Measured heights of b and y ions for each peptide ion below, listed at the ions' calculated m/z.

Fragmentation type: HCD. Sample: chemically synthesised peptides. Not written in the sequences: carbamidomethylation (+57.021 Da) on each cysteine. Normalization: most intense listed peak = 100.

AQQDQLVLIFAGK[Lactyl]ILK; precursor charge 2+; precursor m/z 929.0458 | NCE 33
MZ=147.113|INT=17 <y1>
MZ=200.103|INT=53 <b2>
MZ=260.197|INT=15 <y2>
MZ=328.162|INT=28 <b3>
MZ=373.281|INT=21 <y3>
MZ=443.188|INT=19 <b4>
MZ=571.247|INT=10 <b5>
MZ=573.397|INT=13 <y4>
MZ=630.419|INT=46 <y5>
MZ=684.331|INT=18 <b6>
MZ=701.456|INT=43 <y6>
MZ=783.400|INT=9 <b7>
MZ=848.524|INT=88 <y7>
MZ=896.484|INT=4 <b8>
MZ=961.608|INT=58 <y8>
MZ=1074.692|INT=100 <y9>
MZ=1173.760|INT=68 <y10>
MZ=1286.845|INT=30 <y11>
MZ=1414.903|INT=8 <y12>
MZ=1529.930|INT=26 <y13>
MZ=1657.989|INT=4 <y14>

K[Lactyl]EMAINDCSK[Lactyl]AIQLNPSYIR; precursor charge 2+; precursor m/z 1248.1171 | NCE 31
MZ=175.119|INT=67 <y1>
MZ=288.203|INT=34 <y2>
MZ=330.166|INT=84 <b2>
MZ=451.266|INT=15 <y3>
MZ=461.206|INT=82 <b3>
MZ=532.244|INT=34 <b4>
MZ=538.298|INT=20 <y4>
MZ=635.351|INT=100 <y5>
MZ=645.328|INT=22 <b5>
MZ=749.394|INT=92 <y6>
MZ=759.371|INT=24 <b6>
MZ=862.478|INT=87 <y7>
MZ=990.537|INT=28 <y8>
MZ=1103.621|INT=32 <y9>
MZ=1174.658|INT=49 <y10>
MZ=1374.774|INT=3 <y11>
MZ=1746.840|INT=12 <b14>

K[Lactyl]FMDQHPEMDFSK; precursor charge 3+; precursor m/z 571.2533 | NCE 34
MZ=147.113|INT=23 <y1>
MZ=234.145|INT=22 <y2>
MZ=348.192|INT=21 <b2>
MZ=381.213|INT=26 <y3>
MZ=427.192|INT=13 <y7^2>
MZ=479.232|INT=10 <b3>
MZ=495.721|INT=10 <y8^2>
MZ=496.240|INT=7 <y4>
MZ=543.240|INT=2 <b8^2>
MZ=559.750|INT=4 <y9^2>
MZ=594.259|INT=7 <b4>
MZ=608.760|INT=1 <b9^2>
MZ=617.264|INT=8 <y10^2>
MZ=627.281|INT=16 <y5>
MZ=666.273|INT=7 <b10^2>
MZ=682.784|INT=30 <y11^2>
MZ=722.318|INT=4 <b5>
MZ=756.318|INT=30 <y12^2>
MZ=756.323|INT=30 <y6>
MZ=853.376|INT=100 <y7>
MZ=859.377|INT=6 <b6>
MZ=990.435|INT=11 <y8>
MZ=1233.521|INT=5 <y10>
MZ=1331.539|INT=3 <b10>

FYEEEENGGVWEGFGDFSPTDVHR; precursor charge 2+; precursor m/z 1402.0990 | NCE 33
MZ=175.119|INT=93 <y1>
MZ=311.139|INT=59 <b2>
MZ=312.178|INT=25 <y2>
MZ=411.246|INT=100 <y3>
MZ=440.182|INT=44 <b3>
MZ=569.224|INT=30 <b4>
MZ=724.374|INT=72 <y6>
MZ=958.474|INT=83 <y8>
MZ=1130.522|INT=59 <y10>
MZ=1334.612|INT=69 <y12>
MZ=1649.734|INT=39 <y14>

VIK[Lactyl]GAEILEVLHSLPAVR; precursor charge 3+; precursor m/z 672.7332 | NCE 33
MZ=175.119|INT=22 <y1>
MZ=213.160|INT=26 <b2>
MZ=274.187|INT=1 <y2>
MZ=345.224|INT=2 <y3>
MZ=390.230|INT=16 <y7^2>
MZ=413.276|INT=26 <b3>
MZ=442.277|INT=50 <y4>
MZ=446.772|INT=6 <y8^2>
MZ=470.297|INT=2 <b4>
MZ=496.306|INT=7 <y9^2>
MZ=541.334|INT=2 <b5>
MZ=555.361|INT=22 <y5>
MZ=560.827|INT=8 <y10^2>
MZ=617.369|INT=19 <y11^2>
MZ=642.393|INT=71 <y6>
MZ=670.377|INT=2 <b6>
MZ=673.911|INT=13 <y12^2>
MZ=738.433|INT=16 <y13^2>
MZ=773.951|INT=16 <y14^2>
MZ=779.452|INT=100 <y7>
MZ=783.461|INT=4 <b7>
MZ=802.462|INT=76 <y15^2>
MZ=892.536|INT=73 <y8>
MZ=902.520|INT=51 <y16^2>
MZ=991.605|INT=41 <y9>
MZ=1025.588|INT=5 <b9>
MZ=1120.647|INT=52 <y10>
MZ=1233.731|INT=53 <y11>
MZ=1346.815|INT=14 <y12>
MZ=1475.858|INT=5 <y13>
MZ=1546.895|INT=3 <y14>
MZ=1603.917|INT=4 <y15>

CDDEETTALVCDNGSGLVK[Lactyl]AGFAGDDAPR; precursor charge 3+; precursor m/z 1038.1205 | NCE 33
MZ=175.119|INT=71 <y1>
MZ=272.172|INT=34 <y2>
MZ=343.209|INT=100 <y3>
MZ=458.236|INT=64 <y4>
MZ=630.284|INT=14 <y6>
MZ=905.411|INT=30 <y9>
MZ=976.448|INT=26 <y10>
MZ=1328.063|INT=23 <b25^2>

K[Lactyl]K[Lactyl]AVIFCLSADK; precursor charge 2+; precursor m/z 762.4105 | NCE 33
MZ=147.113|INT=16 <y1>
MZ=262.140|INT=16 <y2>
MZ=333.177|INT=14 <y3>
MZ=401.239|INT=79 <b2>
MZ=416.252|INT=2 <b6^2>
MZ=420.209|INT=45 <y4>
MZ=472.277|INT=100 <b3>
MZ=533.293|INT=25 <y5>
MZ=571.345|INT=29 <b4>
MZ=684.429|INT=11 <b5>
MZ=831.497|INT=5 <b6>

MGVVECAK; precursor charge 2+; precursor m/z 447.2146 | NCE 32
MZ=147.113|INT=13 <y1>
MZ=189.069|INT=52 <b2>
MZ=218.150|INT=9 <y2>
MZ=288.138|INT=22 <b3>
MZ=303.649|INT=1 <y5^2>
MZ=353.184|INT=2 <y6^2>
MZ=378.181|INT=26 <y3>
MZ=387.206|INT=1 <b4>
MZ=507.223|INT=40 <y4>
MZ=516.249|INT=1 <b5>
MZ=606.292|INT=71 <y5>
MZ=705.360|INT=23 <y6>
MZ=762.381|INT=100 <y7>

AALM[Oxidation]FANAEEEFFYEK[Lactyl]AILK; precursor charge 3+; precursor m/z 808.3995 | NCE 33
MZ=143.081|INT=19 <b2>
MZ=147.113|INT=100 <y1>
MZ=256.166|INT=30 <b3>
MZ=260.197|INT=49 <y2>
MZ=444.318|INT=26 <y4>
MZ=644.434|INT=45 <y5>
MZ=773.477|INT=44 <y6>
MZ=806.387|INT=39 <b8>
MZ=936.540|INT=83 <y7>
MZ=1083.609|INT=58 <y8>

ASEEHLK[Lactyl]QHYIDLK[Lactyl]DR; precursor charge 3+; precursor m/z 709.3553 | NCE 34
MZ=159.076|INT=16 <b2>
MZ=175.119|INT=89 <y1>
MZ=290.146|INT=12 <y2>
MZ=334.156|INT=14 <b6^2>
MZ=490.262|INT=11 <y3>
MZ=554.221|INT=28 <b5>
MZ=566.293|INT=18 <y8^2>
MZ=566.773|INT=29 <b9^2>
MZ=603.346|INT=61 <y4>
MZ=648.304|INT=11 <b10^2>
MZ=667.305|INT=25 <b6>
MZ=718.373|INT=100 <y5>
MZ=730.381|INT=25 <y10^2>
MZ=762.360|INT=25 <b12^2>
MZ=786.923|INT=39 <y11^2>
MZ=831.457|INT=100 <y6>
MZ=855.452|INT=43 <y12^2>
MZ=867.421|INT=16 <b7>
MZ=919.973|INT=17 <y13^2>
MZ=984.495|INT=10 <y14^2>
MZ=994.520|INT=91 <y7>
MZ=1131.579|INT=34 <y8>
MZ=1259.638|INT=15 <y9>
MZ=1459.754|INT=13 <y10>

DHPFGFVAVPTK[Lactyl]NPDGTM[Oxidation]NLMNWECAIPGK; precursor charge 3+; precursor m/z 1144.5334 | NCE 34
MZ=147.113|INT=11 <y1>
MZ=204.134|INT=24 <y2>
MZ=253.093|INT=13 <b2>
MZ=301.187|INT=100 <y3>
MZ=414.271|INT=7 <y4>
MZ=497.214|INT=4 <b4>
MZ=554.236|INT=4 <b5>
MZ=701.304|INT=8 <b6>
MZ=800.373|INT=15 <b7>
MZ=871.410|INT=24 <b8>
MZ=970.478|INT=37 <b9>
MZ=1368.695|INT=3 <b12>
MZ=1482.738|INT=4 <b13>